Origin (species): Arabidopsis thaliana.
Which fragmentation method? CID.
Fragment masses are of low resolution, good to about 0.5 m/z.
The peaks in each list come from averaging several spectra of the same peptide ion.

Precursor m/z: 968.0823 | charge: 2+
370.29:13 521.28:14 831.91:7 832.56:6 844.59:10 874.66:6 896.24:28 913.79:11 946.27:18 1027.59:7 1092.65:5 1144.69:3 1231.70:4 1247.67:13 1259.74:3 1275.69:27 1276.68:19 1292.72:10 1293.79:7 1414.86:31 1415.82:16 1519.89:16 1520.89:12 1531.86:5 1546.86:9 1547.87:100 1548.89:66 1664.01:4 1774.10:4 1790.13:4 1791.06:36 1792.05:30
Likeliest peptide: [iTRAQ4plex]-YGRPLLGC[Carbamidomethyl]TIK[iTRAQ4plex]PK[iTRAQ4plex] (90%)
Chemical formula: C80[13C]9H151N22[15N]3O20S
Matched intensity: 61%
Bond coverage: 5 of 12
Organism: Arabidopsis thaliana
Identified fragments:
370.29 13 y2-H2O
521.28 14 b3
831.91 7 unknown
832.56 6 unknown
844.59 10 b6
874.66 6 y5
896.24 28 unknown
913.79 11 unknown
946.27 18 unknown
1027.59 7 unknown
1092.65 5 unknown
1144.69 3 b9-H2O
1231.70 4 unknown
1247.67 13 a10
1259.74 3 unknown
1275.69 27 b10
1276.68 19 b10 iso1
1292.72 10 unknown
1293.79 7 unknown
1414.86 31 y10
1415.82 16 y10 iso1
1519.89 16 a11
1520.89 12 unknown
1531.86 5 unknown
1546.86 9 unknown
1547.87 100 b11
1548.89 66 b11 iso1
1664.01 4 unknown
1774.10 4 unknown
1790.13 4 unknown
1791.06 36 unknown
1792.05 30 unknown